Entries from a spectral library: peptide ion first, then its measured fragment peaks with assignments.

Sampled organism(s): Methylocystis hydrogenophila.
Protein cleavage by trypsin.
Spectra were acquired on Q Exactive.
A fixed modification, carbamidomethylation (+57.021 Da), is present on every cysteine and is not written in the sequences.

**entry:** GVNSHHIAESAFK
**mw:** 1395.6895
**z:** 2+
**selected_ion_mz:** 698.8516
129.102 [100%] <a2>,
147.113 [91%] <y1>,
902.471 [88%] <y8>,
294.182 [66%] <y2>,
120.081 [57%] <imm F>,
130.086 [51%] <y1-NH3>,
652.330 [50%] <y6>,
745.373 [47%] <b7>,
110.072 [46%] <imm H>,
452.249 [44%] <y4>,
620.806 [42%] <y11 2+>,
467.237 [40%] <a5>,
689.850 [40%] <parent-H2O 2+>,
520.269 [38%] <y9 2+>,
543.261 [38%] <b11-H2O 2+>,
507.739 [32%] <b10-H2O 2+>,
632.286 [31%] <b6>,
765.412 [31%] <y7>,
186.124 [31%] <int(VN-CO)>,
1250.580 [29%] <b12>,
945.453 [28%] <b9>,
516.744 [27%] <b10 2+>,
1103.520 [27%] <b11>,
681.335 [26%],
1039.528 [25%] <y9>,
1085.513 [25%] <b11-H2O>,
495.232 [24%] <b5>,
552.262 [23%] <b11 2+>,
820.408 [22%],
563.788 [21%] <y10 2+>,
214.120 [21%] <int(VN)>,
200.104 [21%],
950.394 [18%],
477.223 [17%] <b5-H2O>,
1184.491 [17%],
581.293 [17%] <y5>,
157.097 [15%] <b2>,
604.296 [15%] <a6>,
1196.539 [15%],
473.230 [15%] <b9 2+>,
1014.479 [14%] <b10-H2O>,
365.218 [9%] <y3>,
451.737 [9%] <y8 2+>,
1032.478 [8%] <b10>,
816.408 [8%] <b8>,
183.077 [8%],
670.341 [8%] <y12 2+>,
620.289 [8%],
628.382 [7%],
1021.439 [7%],
136.076 [7%],
449.228 [7%],
689.297 [7%],
175.119 [7%],
625.806 [7%] <b12 2+>,
276.170 [7%] <y2-H2O>,
315.170 [6%],
676.337 [6%],
313.151 [6%],
640.321 [6%],
186.088 [6%],
555.288 [6%],
408.710 [6%] <b8 2+>,
358.174 [5%] <b4>
Estimated probability: 99%

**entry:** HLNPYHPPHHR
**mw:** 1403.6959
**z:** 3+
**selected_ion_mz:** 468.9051
110.072 [100%] <imm H>,
643.342 [29%] <y5>,
70.066 [23%] <imm P>,
322.175 [21%] <y5 2+>,
546.290 [16%] <y4>,
223.155 [15%] <a2>,
251.150 [14%] <b2>,
175.119 [12%] <y1>,
84.045 [11%],
365.193 [10%] <b3>,
273.648 [10%] <y4 2+>,
625.311 [10%] <b5>,
347.183 [8%] <b3-H2O>,
129.066 [8%],
225.122 [7%] <y3 2+>,
136.076 [7%] <imm Y>,
583.753 [5%],
597.316 [4%] <a5>,
426.694 [4%],
381.687 [4%] <b6 2+>,
375.165 [4%] <int(NPY)>,
240.098 [4%],
212.103 [4%] <int(NP)>,
520.762 [4%] <y8 2+>,
218.150 [4%],
449.236 [3%] <y3>,
312.178 [3%] <y2>,
355.209 [3%],
780.395 [3%] <y6>,
715.317 [3%],
235.119 [3%] <int(HP)>,
86.097 [3%] <imm L/I>,
390.704 [3%] <y6 2+>,
138.067 [3%],
462.246 [3%] <b4>,
178.134 [3%],
398.182 [3%] <int(PYH)>,
512.226 [3%] <int(NPYH)>,
734.373 [2%] <a6>,
484.233 [2%],
129.102 [2%],
781.408 [2%],
299.162 [2%],
762.368 [2%] <b6>,
577.783 [2%] <y9 2+>,
639.269 [2%],
608.289 [2%],
195.077 [2%],
84.082 [2%],
280.093 [2%],
233.129 [2%],
69.427 [1%],
83.061 [1%],
228.135 [1%] <int(LN)>,
358.141 [1%],
250.166 [1%],
486.257 [1%],
367.692 [1%],
223.072 [1%],
166.061 [1%],
202.109 [1%],
482.209 [1%]
Estimated probability: 99%